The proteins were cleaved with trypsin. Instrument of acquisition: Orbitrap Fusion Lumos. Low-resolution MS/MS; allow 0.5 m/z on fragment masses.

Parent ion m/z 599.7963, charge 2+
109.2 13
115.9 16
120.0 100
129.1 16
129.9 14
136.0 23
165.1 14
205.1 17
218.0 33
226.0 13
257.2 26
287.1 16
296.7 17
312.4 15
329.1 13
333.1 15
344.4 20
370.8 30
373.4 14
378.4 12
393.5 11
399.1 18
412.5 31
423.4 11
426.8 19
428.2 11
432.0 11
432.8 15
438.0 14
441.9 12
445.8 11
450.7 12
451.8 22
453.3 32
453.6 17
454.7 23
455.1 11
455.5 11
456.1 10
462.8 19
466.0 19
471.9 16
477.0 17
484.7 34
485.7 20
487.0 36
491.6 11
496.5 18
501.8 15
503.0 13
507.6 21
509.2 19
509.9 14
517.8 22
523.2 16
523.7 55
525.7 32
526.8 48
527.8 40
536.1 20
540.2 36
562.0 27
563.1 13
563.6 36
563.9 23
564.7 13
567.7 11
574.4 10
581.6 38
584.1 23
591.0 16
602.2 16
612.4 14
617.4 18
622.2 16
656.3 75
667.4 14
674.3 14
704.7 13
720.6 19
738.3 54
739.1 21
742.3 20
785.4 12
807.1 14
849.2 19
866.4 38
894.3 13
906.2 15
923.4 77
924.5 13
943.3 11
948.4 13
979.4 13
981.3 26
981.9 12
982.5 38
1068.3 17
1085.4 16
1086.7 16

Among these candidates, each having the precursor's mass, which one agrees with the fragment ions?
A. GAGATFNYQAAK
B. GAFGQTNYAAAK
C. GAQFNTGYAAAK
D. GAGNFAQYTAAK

The answer is GAFGQTNYAAAK, option B. Matching the b and y ions to the spectrum gives 7 for A, 10 for B, 8 for C and 7 for D.

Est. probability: 99%
Ions assigned: 120.0 imm F | 129.1 b2 or y1-H2O | 136.0 imm Y | 218.0 y2 | 333.1 b4 | 523.2 y5 | 738.3 y7 | 739.1 y7 isotope | 866.4 y8 | 923.4 y9 | 924.5 y9 isotope | 981.3 b10